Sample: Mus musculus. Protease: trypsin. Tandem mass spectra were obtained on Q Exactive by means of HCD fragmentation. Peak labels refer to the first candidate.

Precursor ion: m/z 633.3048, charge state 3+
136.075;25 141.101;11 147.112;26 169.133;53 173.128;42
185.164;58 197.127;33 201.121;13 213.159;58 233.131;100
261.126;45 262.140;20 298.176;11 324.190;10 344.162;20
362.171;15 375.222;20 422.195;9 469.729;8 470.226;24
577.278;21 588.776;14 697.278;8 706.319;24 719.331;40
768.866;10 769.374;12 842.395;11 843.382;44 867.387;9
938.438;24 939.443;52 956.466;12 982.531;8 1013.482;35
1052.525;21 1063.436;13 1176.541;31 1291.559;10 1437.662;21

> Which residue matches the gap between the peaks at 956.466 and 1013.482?
The distance between the peaks is 57.016, which fits the residue mass of glycine (G), 57.021.

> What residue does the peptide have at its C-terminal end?
The residue is lysine (K).

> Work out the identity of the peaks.
147.112 (y1), 262.140 (y2), 375.222 (y3), 577.278 (y5), 706.319 (y6), 843.382 (y7), 422.195 (y7++), 956.466 (y8), 1013.482 (y9), 1176.541 (y10), 588.776 (y10++), 1437.662 (y13), 719.331 (y13++), 768.866 (y14++), 261.126 (b2), 362.171 (b3), 938.438 (y8-H2O), 939.443 (y8-NH3), 469.729 (y8-H2O++), 470.226 (y8-NH3++), 197.127 (b2-CH4SO), 298.176 (b3-CH4SO), 344.162 (b3-H2O), 867.387 (b16-H2O++), 233.131 (a2), 173.128 (TV-CO internal), 201.121 (TV internal), 136.075 (immonium Y), 769.374 (y14++ isotope)

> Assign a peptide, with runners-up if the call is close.
1) M[Oxidation]LTVGGFYGLHESDLDK, very high, 99%